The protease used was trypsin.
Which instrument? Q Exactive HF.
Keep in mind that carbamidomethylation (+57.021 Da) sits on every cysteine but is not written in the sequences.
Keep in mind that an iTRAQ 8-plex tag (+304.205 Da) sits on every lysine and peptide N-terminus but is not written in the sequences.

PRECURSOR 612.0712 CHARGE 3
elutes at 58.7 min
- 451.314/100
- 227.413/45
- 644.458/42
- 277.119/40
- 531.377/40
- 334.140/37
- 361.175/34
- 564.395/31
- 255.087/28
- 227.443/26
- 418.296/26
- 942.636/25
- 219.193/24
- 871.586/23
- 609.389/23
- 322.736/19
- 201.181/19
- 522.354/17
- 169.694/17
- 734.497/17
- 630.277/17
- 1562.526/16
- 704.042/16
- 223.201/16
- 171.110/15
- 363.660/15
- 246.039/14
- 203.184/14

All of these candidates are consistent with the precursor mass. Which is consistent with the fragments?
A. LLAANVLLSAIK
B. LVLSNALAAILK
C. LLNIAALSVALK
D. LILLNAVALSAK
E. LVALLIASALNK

D.

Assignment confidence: 0.99
Ions assigned: {"y(1)": 451.314, "y(2)": 522.354, "y(3)": 609.389, "b(1)": 418.296, "b(2)": 531.377, "b(3)": 644.458, "b(5)": 871.586, "b(6)": 942.636}